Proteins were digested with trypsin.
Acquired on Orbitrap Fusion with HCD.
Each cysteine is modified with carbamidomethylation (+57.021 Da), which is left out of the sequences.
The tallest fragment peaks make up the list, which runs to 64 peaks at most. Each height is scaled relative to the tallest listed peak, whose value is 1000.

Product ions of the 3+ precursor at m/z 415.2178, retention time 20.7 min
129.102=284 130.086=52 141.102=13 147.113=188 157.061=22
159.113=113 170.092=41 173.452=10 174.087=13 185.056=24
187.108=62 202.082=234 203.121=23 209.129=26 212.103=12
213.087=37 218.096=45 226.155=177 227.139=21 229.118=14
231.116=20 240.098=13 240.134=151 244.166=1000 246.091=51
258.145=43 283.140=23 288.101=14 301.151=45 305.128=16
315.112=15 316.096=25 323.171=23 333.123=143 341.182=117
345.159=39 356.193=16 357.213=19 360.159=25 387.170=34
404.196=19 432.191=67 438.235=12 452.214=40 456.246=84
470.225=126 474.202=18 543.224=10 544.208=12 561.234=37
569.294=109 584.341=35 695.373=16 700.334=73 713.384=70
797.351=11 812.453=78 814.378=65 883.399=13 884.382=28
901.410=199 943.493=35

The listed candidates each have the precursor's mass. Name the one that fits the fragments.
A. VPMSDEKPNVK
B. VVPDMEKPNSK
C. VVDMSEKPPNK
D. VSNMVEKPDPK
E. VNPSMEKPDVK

Option D.

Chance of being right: 0.99
Peak identities: 129.102 (y1-H2O) | 130.086 (y1-NH3) | 147.113 (y1) | 159.113 (a2) | 174.087 (SN-CO internal) | 187.108 (b2) | 202.082 (SN internal) | 203.121 (MV-CO internal) | 213.087 (PD internal) | 218.096 (NM-CO internal) | 226.155 (y2-H2O) | 227.139 (y2-NH3) | 229.118 (VE internal) | 231.116 (MV internal) | 240.134 (EK-H2O internal) | 244.166 (y2) | 246.091 (NM internal) | 258.145 (EK internal) | 283.140 (b3-H2O) | 301.151 (b3) | 315.112 (SNM-H2O internal) | 333.123 (SNM internal) | 341.182 (y3-H2O) | 345.159 (NMV internal) | 357.213 (VEK internal) | 360.159 (MVE internal) | 404.196 (a4) | 432.191 (b4) | 438.235 (y4-H2O) | 456.246 (y4) | 470.225 (EKPD internal) | 474.202 (NMVE internal) | 584.341 (y5) | 695.373 (y6-H2O) | 713.384 (y6) | 812.453 (y7) | 943.493 (y8)